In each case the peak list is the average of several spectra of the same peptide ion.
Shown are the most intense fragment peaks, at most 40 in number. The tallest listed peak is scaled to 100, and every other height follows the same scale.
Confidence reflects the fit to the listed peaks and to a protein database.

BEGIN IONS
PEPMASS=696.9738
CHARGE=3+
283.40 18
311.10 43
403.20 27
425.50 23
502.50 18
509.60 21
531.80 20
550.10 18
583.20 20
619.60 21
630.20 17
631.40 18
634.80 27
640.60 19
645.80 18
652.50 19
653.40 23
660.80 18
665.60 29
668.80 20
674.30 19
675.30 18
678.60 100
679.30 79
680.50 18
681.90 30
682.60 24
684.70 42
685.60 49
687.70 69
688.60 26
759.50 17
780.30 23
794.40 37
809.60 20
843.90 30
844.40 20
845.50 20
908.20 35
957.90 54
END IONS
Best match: TSSMM(+15.99)MMGASEVAQEVEVR [0.25] or TSSM(+15.99)MMMGASEVAQEVEVR [0.25] or TSSMMM(+15.99)MGASEVAQEVEVR [0.25] or TSSMMMM(+15.99)GASEVAQEVEVR [0.15]
Annotated peaks (top candidate):
- y(3) +EVR, 403.20
- y(4) +V, 502.50
- y(5) +E, 631.40
- y(6) +Q, 759.50
- b(12)^2+, 630.20
- b(15)^2+ +AQE, 794.40
- b(16)^2+ +V, 843.90
- b(18)^2+ +EV, 957.90

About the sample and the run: The sample under study is from Rattus norvegicus. Fragmentation type: CID. The fragment scans are low resolution (about ±0.5 m/z).